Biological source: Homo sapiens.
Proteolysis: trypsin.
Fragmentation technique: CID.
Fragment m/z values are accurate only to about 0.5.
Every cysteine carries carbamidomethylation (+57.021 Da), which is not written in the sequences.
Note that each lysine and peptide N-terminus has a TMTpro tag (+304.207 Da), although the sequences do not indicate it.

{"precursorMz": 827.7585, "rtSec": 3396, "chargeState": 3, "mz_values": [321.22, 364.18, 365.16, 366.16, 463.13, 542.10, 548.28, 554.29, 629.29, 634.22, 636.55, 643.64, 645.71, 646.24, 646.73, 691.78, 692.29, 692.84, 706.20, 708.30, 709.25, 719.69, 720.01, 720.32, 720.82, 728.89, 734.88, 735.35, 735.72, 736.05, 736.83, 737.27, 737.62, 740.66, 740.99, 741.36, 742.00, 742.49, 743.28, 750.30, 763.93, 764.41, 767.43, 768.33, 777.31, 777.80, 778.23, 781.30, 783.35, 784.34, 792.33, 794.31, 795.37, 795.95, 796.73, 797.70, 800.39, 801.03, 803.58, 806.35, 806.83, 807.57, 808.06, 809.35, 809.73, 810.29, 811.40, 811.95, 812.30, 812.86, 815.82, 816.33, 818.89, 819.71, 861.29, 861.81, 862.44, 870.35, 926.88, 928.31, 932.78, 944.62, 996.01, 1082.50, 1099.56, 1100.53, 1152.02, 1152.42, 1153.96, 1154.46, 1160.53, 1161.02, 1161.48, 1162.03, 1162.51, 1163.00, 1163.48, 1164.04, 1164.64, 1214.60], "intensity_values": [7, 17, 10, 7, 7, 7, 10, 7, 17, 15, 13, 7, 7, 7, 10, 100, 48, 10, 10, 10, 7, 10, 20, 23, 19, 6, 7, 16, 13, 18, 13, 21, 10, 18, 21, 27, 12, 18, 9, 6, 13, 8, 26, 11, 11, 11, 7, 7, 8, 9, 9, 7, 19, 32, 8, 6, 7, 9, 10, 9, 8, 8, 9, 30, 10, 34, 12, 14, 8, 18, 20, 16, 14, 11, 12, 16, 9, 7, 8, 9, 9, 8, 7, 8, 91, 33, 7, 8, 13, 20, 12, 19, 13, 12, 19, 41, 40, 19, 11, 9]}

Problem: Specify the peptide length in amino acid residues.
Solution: Residues: 20.

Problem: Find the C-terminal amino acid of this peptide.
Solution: It is arginine (R).

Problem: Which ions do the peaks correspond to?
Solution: 629.29 y6 | 1099.56 y11 | 1214.60 y12 +D | 554.29 b7 2+ | 691.78 b9 2+ +CD | 720.32 b10 2+ +G | 777.31 b11 2+ +N | 870.35 b13 2+ +SV | 926.88 b14 2+ +I | 811.95 y15 2+ or b12-H2O 2+ | 1100.53 y11 isotope

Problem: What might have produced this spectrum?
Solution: RGNLNFTCDGNSVISPVGNR (0.99)

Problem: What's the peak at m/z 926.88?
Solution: m/z 926.88 is identified as b14 2+, representing the first 14 residues (RGNLNFTCDGNSVI), charge 2+.

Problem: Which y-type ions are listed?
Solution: y6, y11 and y12.

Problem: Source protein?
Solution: Periodic tryptophan protein 2 homolog (PWP2, Q15269), residues 17 to 36.